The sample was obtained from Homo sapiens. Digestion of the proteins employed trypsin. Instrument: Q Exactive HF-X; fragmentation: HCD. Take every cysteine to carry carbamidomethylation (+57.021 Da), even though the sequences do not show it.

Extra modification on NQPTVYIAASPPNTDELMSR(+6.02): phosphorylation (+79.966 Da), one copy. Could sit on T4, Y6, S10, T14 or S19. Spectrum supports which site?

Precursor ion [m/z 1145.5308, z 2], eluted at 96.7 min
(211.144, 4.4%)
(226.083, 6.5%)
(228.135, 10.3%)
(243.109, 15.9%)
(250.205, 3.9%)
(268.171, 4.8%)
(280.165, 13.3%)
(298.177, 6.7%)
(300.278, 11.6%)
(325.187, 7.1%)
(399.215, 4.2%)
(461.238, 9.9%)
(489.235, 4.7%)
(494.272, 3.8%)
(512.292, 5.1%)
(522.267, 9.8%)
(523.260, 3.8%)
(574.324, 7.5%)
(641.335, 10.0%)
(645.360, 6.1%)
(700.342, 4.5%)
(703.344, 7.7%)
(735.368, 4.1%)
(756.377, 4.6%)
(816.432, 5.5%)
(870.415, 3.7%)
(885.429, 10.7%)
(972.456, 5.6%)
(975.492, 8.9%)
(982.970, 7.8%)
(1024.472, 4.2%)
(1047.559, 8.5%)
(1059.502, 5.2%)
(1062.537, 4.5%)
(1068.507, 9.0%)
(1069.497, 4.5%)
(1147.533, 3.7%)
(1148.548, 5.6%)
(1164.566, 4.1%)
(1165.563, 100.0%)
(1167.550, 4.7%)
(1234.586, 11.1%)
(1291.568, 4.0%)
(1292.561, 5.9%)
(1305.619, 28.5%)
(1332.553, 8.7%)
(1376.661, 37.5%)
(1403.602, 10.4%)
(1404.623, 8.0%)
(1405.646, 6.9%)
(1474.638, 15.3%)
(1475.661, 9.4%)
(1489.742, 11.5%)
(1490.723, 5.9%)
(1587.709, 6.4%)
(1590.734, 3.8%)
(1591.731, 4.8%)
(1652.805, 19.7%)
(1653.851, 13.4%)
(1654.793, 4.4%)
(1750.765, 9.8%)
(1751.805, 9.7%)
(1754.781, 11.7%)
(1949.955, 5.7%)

Answer: S10 (NQPTVYIAAS(+79.97)PPNTDELMSR(+6.02)). Fits S10, not Y6: y11 at 1332.553, y12 at 1403.602 and y13 at 1474.638. Agreement with y9 at 1068.507 and y10 at 1165.563 is found for S10 but not for T14. The ion evidence from y12 at 1403.602, y13 at 1474.638 and y15 at 1750.765 matches a modified S10 and not a modification on T4.

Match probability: 0.99
Peak labels: 268.17 (y2), 399.22 (y3), 512.29 (y4), 641.34 (y5), 756.38 (y6), 1068.51 (y9), 1165.56 (y10), 1332.55 (y11), 1403.60 (y12), 1474.64 (y13), 1587.71 (y14), 1750.77 (y15), 1024.47 (y18++), 243.11 (b2), 703.34 (b6), 816.43 (b7), 1147.53 (y10-H2O), 1148.55 (y10-NH3), 1234.59 (y11-H3PO4), 1305.62 (y12-H3PO4), 1376.66 (y13-H3PO4), 1489.74 (y14-H3PO4), 1652.81 (y15-H3PO4), 1949.96 (y18-H3PO4), 975.49 (y18-H3PO4++), 226.08 (b2-NH3), 522.27 (b5-H2O), 523.26 (b5-NH3), 280.17 (PTV-H2O internal), 298.18 (PTV internal), 461.24 (PTVY internal), 574.32 (PTVYI internal), 645.36 (PTVYIA internal)